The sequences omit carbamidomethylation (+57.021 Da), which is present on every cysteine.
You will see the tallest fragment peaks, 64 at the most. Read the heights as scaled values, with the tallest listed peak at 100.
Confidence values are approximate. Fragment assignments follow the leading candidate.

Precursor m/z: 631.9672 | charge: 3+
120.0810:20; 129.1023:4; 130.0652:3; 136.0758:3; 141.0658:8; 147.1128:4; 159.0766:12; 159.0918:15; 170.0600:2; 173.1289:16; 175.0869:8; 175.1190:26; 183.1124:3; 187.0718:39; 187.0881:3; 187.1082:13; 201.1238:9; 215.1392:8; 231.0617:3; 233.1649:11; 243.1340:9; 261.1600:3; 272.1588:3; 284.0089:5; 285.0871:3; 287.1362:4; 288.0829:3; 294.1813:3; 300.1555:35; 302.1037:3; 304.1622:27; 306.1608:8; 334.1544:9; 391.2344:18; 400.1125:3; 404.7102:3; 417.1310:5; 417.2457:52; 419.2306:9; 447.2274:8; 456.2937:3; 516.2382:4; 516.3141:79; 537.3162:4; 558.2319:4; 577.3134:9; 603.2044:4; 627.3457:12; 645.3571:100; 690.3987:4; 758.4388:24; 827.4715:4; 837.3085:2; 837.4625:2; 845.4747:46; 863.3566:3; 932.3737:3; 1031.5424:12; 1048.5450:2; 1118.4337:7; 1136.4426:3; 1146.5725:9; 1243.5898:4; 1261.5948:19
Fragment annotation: Imm-F 120.0810 | a2 159.0766 | Imm-W 159.0918 | SL-CO internal 173.1289 | y1 175.1190 | SL-H2O internal 183.1124 | b2 187.0718 | SL internal 201.1238 | EL-CO internal 215.1392 | DD internal 231.0617 | LF-CO internal 233.1649 | EL internal 243.1340 | LF internal 261.1600 | a3 272.1588 | y2-NH3 287.1362 | DDG internal 288.0829 | b3 300.1555 | y2 304.1622 | FW-CO internal 306.1608 | FW internal 334.1544 | y3 417.2457 | a4 419.2306 | b4 447.2274 | y4 516.3141 | y5-H2O 627.3457 | y5 645.3571 | y6 758.4388 | y7-H2O 827.4715 | y7 845.4747 | b7 863.3566 | y9 1031.5424 | b10-H2O 1118.4337 | b10 1136.4426 | y10 1146.5725 | y11-H2O 1243.5898 | y11 1261.5948
Peptide call: GELFWDDGESLEVLER - 99%
Modifications: none | Precursor mass error: +0.3 ppm | Intensity explained: 83%

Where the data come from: Sample species: Homo sapiens. The protein sample was treated with trypsin for digestion. The spectra were recorded with HCD fragmentation.